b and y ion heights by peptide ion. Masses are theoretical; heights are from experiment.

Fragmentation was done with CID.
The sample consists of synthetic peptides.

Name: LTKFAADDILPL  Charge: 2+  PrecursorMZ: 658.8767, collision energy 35
1088.599 / 100 [b10]
229.155 / 35 [y2]
975.515 / 10 [b9]
747.404 / 6 [b7]
342.239 / 5 [y3]
561.340 / 5 [b5]
593.329 / 5 [b11++]
632.377 / 5 [b6]
602.335 / 4 [y11++]
756.414 / 4 [y7]
570.350 / 3 [y5]
544.803 / 2 [b10++]
862.430 / 2 [b8]
974.519 / 2 [y9]
343.234 / 1 [b3]
1102.614 / 1 [y10]

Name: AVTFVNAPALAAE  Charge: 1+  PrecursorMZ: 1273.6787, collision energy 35
1055.588 / 100 [b11]
1126.625 / 77 [b12]
571.309 / 67 [y6]
984.551 / 67 [b10]
703.377 / 26 [b7]
642.346 / 17 [y7]
756.389 / 17 [y8]
871.467 / 10 [b9]
855.457 / 9 [y9]
1103.573 / 7 [y11]
1002.525 / 6 [y10]
632.340 / 3 [b6]
800.430 / 3 [b8]
518.297 / 1 [b5]

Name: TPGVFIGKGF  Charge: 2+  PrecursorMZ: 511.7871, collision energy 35
668.377 / 100 [y6]
461.263 / 51 [y9++]
355.198 / 33 [b4]
408.224 / 29 [y4]
824.466 / 28 [y8]
502.266 / 24 [b5]
800.466 / 17 [b8]
521.308 / 15 [y5]
256.129 / 12 [b3]
615.350 / 12 [b6]
199.108 / 8 [b2]
223.108 / 8 [y2]
429.248 / 7 [b9++]
767.445 / 7 [y7]
334.692 / 5 [y6++]
351.203 / 5 [y3]
672.372 / 5 [b7]
400.737 / 4 [b8++]
857.488 / 4 [b9]
166.086 / 3 [y1]
412.737 / 2 [y8++]
921.519 / 2 [y9]
261.158 / 1 [y5++]
384.226 / 1 [y7++]

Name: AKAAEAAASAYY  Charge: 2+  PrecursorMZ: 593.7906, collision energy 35
1005.500 / 100 [b11]
842.437 / 80 [b10]
503.214 / 71 [y4]
345.145 / 51 [y2]
684.367 / 48 [b8]
613.330 / 35 [b7]
471.256 / 28 [b5]
771.400 / 23 [b9]
542.293 / 22 [b6]
574.251 / 22 [y5]
987.442 / 16 [y10]
182.081 / 13 [y1]
645.288 / 12 [y6]
716.325 / 11 [y7]
845.368 / 7 [y8]
416.182 / 6 [y3]
200.139 / 4 [b2]
421.722 / 4 [b10++]
342.214 / 3 [b4]
342.687 / 2 [b8++]
558.272 / 2 [y11++]
916.405 / 2 [y9]

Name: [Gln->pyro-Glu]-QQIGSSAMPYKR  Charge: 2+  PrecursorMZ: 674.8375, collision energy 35
563.330 / 100 [y4]
694.370 / 29 [y5]
852.440 / 29 [y7]
555.292 / 25 [y10++]
765.408 / 23 [y6]
497.235 / 20 [b5]
410.203 / 19 [b4]
498.750 / 18 [y9++]
996.493 / 18 [y9]
353.182 / 14 [b3]
939.472 / 10 [y8]
240.098 / 8 [b2]
470.239 / 7 [y8++]
619.322 / 5 [y11++]
426.723 / 3 [y7++]
466.277 / 3 [y3]
655.305 / 3 [b7]
303.214 / 2 [y2]
786.345 / 2 [b8]
1109.577 / 2 [y10]

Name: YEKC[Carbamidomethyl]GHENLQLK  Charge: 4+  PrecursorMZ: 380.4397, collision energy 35
509.706 / 100 [b8++]
566.248 / 41 [b9++]
501.340 / 35 [y4]
260.197 / 30 [y2]
452.685 / 30 [b7++]
441.246 / 21 [y7++]
409.549 / 17 [y10+++]
388.255 / 15 [y3]
421.208 / 15 [b3]
340.140 / 12 [b8+++]
630.277 / 9 [b10++]
147.113 / 8 [y1]
251.173 / 7 [y4++]
293.113 / 7 [b2]
194.631 / 3 [y3++]
366.850 / 3 [y9+++]
291.123 / 2 [b4++]
302.125 / 2 [b7+++]
308.195 / 2 [y5++]
372.716 / 2 [y6++]
469.756 / 2 [y8++]
549.772 / 2 [y9++]
259.111 / 1 [b6+++]
294.500 / 1 [y7+++]
613.819 / 1 [y10++]
615.382 / 1 [y5]